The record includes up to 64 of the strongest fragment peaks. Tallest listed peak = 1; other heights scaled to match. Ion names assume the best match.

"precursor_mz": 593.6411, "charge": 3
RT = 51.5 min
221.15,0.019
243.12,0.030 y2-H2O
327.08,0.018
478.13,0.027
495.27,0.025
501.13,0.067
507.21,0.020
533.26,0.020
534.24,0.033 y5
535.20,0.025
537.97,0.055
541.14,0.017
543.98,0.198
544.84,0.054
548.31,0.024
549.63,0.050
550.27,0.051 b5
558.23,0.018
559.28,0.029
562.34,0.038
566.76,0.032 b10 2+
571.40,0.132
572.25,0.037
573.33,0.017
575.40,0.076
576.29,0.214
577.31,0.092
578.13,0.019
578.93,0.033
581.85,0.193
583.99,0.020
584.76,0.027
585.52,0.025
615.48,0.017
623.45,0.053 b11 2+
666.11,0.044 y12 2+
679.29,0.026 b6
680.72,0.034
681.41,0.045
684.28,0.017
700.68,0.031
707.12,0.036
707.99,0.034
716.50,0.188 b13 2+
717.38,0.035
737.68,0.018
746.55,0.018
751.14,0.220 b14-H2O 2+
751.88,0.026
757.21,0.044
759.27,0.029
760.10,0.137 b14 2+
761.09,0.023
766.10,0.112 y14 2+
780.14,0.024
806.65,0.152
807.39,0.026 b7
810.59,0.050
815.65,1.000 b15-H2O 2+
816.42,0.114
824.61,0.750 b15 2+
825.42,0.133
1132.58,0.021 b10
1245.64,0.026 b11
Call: TFTVTEKPEVIDASEL
Estimated probability: 99%
Monoisotopic mass: 1777.8986 Da
Precursor error: +1.6 ppm
Bond coverage: 10 of 15
Neutral mass: 1777.901 Da
Cleavage: one end was not made by the enzyme

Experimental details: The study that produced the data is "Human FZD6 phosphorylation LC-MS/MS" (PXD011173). Source organism: Homo sapiens. The study examines phosphorylation of the WNT receptor FZD6 in human cells. HEK293 cells overexpressing FZD6-GFP were treated for 30 min with control, WNT-3A or WNT-5A conditioned medium, FZD6 was pulled down and phosphopeptides were analysed by LC-MS/MS. Sample conditions: strain: HEK293; material: cells; genotype: overexpression of FZD6-GFP; treatment: control conditioned medium (no WNT); time: 30 min; medium: DMEM with L cell conditioned medium 1:4; extract: anti-GFP pull-down, TiO2 phosphopeptide enrichment. Digest: trypsin. The mass spectrometer used was LTQ Orbitrap Velos, with CID as the fragmentation method. Expect fragment mass errors of up to 0.5 m/z.